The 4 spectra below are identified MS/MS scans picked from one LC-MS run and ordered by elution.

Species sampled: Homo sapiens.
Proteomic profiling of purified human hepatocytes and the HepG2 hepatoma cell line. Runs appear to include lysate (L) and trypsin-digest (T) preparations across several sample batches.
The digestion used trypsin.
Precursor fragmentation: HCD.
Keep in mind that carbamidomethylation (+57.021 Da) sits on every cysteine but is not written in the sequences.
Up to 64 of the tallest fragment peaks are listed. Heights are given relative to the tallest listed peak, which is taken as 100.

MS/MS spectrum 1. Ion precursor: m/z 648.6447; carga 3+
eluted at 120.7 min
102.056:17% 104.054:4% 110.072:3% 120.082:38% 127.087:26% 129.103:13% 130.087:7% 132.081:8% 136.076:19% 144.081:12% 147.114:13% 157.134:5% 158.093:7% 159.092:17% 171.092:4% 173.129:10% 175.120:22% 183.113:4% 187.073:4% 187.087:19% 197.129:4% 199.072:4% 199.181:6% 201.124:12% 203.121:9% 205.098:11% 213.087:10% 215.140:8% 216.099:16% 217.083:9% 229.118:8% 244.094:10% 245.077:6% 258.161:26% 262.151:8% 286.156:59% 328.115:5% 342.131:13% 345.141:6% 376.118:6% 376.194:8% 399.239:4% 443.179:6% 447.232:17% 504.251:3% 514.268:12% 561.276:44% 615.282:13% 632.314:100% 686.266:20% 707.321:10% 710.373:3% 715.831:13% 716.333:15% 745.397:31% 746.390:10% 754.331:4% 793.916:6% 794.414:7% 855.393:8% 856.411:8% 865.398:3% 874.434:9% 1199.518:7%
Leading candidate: VWLDPN[Deamidated]ETNEIANANSR
Match probability: 0.90
Other candidates: VWLDPNETN[Deamidated]EIANANSR (confidence 0.05)
The doubt is over which residue is modified.
Bond coverage: 12 of 16 | Organism: Homo sapiens
Fragment ions (first sequence): 175.120 y1; 262.151 y2; 376.194 y3; 447.232 y4; 561.276 y5; 632.314 y6; 745.397 y7; 874.434 y8; 715.831 y13^2+; 286.156 b2; 399.239 b3; 514.268 b4; 855.393 b7; 1199.518 b10; 158.093 y1-NH3; 615.282 y6-NH3; 707.321 y13-NH3^2+; 258.161 a2; 201.124 int LD-CO; 213.087 int DP; 216.099 int TN; 217.083 int N[Deamidated]E-CO; 229.118 int LD; 244.094 int NE; 245.077 int N[Deamidated]E; 328.115 int DPN[Deamidated]; 342.131 int PN[Deamidated]E; 345.141 int ETN; 443.179 int PN[Deamidated]ET; 686.266 int PN[Deamidated]ETNE; 102.056 Imm-E; 159.092 Imm-W; 716.333 y13^2+ isotope

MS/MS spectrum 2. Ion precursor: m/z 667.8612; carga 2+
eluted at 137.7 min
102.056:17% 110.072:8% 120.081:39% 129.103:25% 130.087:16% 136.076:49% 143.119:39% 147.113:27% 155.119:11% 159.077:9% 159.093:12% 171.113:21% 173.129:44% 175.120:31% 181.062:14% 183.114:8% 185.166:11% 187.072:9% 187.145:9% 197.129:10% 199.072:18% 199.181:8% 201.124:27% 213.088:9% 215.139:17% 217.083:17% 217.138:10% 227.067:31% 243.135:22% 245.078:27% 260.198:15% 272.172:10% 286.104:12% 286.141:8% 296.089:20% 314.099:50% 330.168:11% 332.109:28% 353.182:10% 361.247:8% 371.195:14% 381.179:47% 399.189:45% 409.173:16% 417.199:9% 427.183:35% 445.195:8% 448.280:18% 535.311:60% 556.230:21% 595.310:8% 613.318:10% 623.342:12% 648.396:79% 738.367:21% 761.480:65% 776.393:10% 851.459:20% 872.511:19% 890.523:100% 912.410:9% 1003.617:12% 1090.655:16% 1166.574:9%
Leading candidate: EN[Deamidated]SIEILSSTIK
Match probability: 0.99
Other candidates: none close
Bond coverage: 10 of 11 | Organism: Homo sapiens
Fragment ions: 147.113 y1; 260.198 y2; 361.247 y3; 448.280 y4; 535.311 y5; 648.396 y6; 761.480 y7; 890.523 y8; 245.078 b2; 332.109 b3; 445.195 b4; 129.103 y1-H2O; 130.087 y1-NH3; 872.511 y8-H2O; 227.067 b2-H2O; 314.099 b3-H2O; 427.183 b4-H2O; 556.230 b5-H2O; 102.056 a1; 217.083 a2; 417.199 a4; 173.129 int SI-CO; 183.114 int SI-H2O; 187.145 int TI-CO; 197.129 int TI-H2O; 201.124 int SI; 215.139 int TI; 243.135 int IE; 330.168 int SIE

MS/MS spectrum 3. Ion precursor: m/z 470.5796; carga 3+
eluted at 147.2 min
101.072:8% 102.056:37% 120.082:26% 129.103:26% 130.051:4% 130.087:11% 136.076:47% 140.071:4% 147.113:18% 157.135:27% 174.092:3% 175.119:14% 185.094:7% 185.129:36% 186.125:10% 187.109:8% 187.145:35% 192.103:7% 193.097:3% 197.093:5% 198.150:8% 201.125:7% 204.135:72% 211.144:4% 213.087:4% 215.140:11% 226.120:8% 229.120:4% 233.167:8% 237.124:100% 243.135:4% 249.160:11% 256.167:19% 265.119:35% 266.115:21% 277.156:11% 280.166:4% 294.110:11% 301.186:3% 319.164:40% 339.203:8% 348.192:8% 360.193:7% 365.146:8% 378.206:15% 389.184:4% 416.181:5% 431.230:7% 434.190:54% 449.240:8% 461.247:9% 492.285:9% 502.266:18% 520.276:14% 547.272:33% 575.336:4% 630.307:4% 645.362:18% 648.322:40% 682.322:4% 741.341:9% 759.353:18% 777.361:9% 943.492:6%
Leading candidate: TYLAALETLDN[Deamidated]GK
Match probability: 0.99
Other candidates: none close
Bond coverage: 11 of 12 | Organism: Homo sapiens
Fragment ions: 147.113 y1; 204.135 y2; 319.164 y3; 434.190 y4; 547.272 y5; 648.322 y6; 777.361 y7; 389.184 y7^2+; 265.119 b2; 378.206 b3; 449.240 b4; 520.276 b5; 129.103 y1-H2O; 130.087 y1-NH3; 186.125 y2-H2O; 187.109 y2-NH3; 416.181 y4-H2O; 630.307 y6-H2O; 759.353 y7-H2O; 943.492 y9-H2O; 360.193 b3-H2O; 431.230 b4-H2O; 502.266 b5-H2O; 237.124 a2; 492.285 a5; 157.135 int LA-CO; 185.129 int LA; 187.145 int TL-CO; 201.125 int LD-CO; 215.140 int TL; 229.120 int LD; 243.135 int LE; 249.160 int YL-CO; 256.167 int LAA; 277.156 int YL; 348.192 int YLA; 102.056 Imm-E; 136.076 Imm-Y

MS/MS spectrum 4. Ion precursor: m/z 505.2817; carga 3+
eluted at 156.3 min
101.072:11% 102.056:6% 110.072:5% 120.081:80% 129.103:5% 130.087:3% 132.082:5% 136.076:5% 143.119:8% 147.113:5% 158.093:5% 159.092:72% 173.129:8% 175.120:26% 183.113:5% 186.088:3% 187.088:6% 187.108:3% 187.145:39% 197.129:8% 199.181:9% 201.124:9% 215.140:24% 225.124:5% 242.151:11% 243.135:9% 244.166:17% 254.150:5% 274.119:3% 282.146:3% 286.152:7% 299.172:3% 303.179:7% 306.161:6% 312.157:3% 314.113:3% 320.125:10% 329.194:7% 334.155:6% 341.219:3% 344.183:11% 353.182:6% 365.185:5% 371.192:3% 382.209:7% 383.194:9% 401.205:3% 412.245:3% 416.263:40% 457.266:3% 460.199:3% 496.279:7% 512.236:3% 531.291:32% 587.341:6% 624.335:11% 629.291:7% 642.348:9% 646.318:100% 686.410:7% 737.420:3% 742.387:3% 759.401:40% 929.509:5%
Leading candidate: TLELQGLIN[Deamidated]DLQR
Match probability: 0.99
Other candidates: none close
Bond coverage: 11 of 12 | Organism: Homo sapiens
Fragment ions: 175.120 y1; 303.179 y2; 416.263 y3; 531.291 y4; 646.318 y5; 759.401 y6; 929.509 y8; 215.140 b2; 344.183 b3; 457.266 b4; 642.348 b6; 158.093 y1-NH3; 286.152 y2-NH3; 629.291 y5-NH3; 197.129 b2-H2O; 624.335 b6-H2O; 737.420 b7-H2O; 187.145 a2; 186.088 int QG; 225.124 int LE-H2O; 242.151 int LQ; 243.135 int LE; 299.172 int LQG; 353.182 int ELQ-H2O; 371.192 int ELQ; 101.072 Imm-Q; 102.056 Imm-E